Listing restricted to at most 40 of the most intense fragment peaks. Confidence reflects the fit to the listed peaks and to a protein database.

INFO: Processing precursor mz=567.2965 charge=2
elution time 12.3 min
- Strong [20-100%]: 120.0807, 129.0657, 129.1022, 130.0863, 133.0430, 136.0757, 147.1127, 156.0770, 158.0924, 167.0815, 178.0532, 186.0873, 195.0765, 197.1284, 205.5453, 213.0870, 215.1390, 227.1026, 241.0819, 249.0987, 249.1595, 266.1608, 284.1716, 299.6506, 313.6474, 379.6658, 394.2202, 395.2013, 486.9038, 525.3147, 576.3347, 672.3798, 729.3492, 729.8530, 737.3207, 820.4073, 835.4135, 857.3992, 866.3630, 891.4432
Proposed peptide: NALSHNHNVK (prob. 70%)
Observed mass: 1132.578 Da
Assignments:
m/z 129.1022: y1-H2O
m/z 147.1127: y1
m/z 130.0863: y1-NH3
m/z 186.0873: b2
m/z 158.0924: a2
m/z 835.4135: y7

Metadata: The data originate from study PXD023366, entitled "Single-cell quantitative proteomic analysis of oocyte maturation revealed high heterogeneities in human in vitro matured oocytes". The analysed material came from Homo sapiens. Recorded for this sample: material: oocyte (single cell); time: metaphase II; treatment: in vitro maturation. Digestion was done with trypsin. MS instrument: Q Exactive HF | fragmentation: HCD.